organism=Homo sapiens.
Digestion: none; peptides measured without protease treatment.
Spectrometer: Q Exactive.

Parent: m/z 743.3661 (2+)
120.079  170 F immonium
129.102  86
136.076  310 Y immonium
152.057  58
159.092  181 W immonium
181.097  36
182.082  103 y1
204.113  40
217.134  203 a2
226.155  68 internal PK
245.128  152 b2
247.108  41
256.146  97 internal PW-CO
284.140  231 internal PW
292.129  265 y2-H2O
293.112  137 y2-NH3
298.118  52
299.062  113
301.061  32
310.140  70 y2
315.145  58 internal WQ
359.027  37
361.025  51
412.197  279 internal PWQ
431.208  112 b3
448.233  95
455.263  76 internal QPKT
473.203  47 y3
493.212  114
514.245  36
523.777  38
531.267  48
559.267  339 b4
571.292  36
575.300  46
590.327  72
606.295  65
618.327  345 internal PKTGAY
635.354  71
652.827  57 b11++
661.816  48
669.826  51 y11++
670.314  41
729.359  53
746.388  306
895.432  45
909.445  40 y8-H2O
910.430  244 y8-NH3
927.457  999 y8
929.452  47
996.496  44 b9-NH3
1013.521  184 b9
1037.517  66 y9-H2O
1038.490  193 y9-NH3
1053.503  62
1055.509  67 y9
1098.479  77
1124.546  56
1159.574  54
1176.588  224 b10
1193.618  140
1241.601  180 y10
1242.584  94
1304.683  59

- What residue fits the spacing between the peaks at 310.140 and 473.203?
  The peaks are 163.063 apart, matching tyrosine (Y) with residue mass 163.063.

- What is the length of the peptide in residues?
  Residues: 12.

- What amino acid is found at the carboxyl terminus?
  Tyrosine, i.e. Y.

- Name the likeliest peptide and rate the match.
  FPWQPKTGAYQY
Confidence in the match: 99%

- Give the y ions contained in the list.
  y1, y2, y3, y8, y9, y10 and y11.